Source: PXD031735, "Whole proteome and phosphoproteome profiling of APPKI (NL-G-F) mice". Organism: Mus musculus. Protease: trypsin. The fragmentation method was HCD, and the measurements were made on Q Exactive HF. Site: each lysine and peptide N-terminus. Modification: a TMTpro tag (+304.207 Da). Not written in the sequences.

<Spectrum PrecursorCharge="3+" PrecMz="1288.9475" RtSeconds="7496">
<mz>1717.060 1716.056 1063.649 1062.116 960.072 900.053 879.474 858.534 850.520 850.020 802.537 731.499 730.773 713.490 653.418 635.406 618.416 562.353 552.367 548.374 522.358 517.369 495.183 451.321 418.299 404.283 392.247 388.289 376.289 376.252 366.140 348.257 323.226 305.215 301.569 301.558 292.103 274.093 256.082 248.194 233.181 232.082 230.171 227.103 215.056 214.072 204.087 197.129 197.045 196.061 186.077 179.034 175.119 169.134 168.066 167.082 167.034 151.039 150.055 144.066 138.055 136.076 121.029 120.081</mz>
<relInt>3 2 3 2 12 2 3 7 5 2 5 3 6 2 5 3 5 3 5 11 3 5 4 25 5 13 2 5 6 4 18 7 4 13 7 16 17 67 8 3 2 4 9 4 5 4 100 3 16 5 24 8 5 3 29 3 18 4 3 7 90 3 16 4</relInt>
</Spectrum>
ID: VLTLANFTTK plus an N-glycan near 2148 Da; its composition is open, taking the precursor as the M+1 isotope peak (0.90)
Measured neutral mass: 3863.821 Da
Explained peaks: 451.321 y1 | 552.367 y2 | 653.418 y3 | 404.283 b1 | 517.369 b2 | 618.416 b3 | 731.499 b4 | 802.537 b5 | 1063.649 b7 | 635.406 y3-H2O | 713.490 b4-H2O | 376.289 a1 | 138.055 oxonium HexNAc fragment | 144.066 oxonium HexNAc fragment | 168.066 oxonium HexNAc-2H2O | 186.077 oxonium HexNAc-H2O | 204.087 oxonium HexNAc | 274.093 oxonium NeuAc-H2O | 292.103 oxonium NeuAc | 366.140 oxonium HexHexNAc | 858.534 Y0^2 | 960.072 Y1^2 | 1716.056 Y0 | 120.081 F immonium | 305.215 cleaved tag | 1717.060 Y0 isotope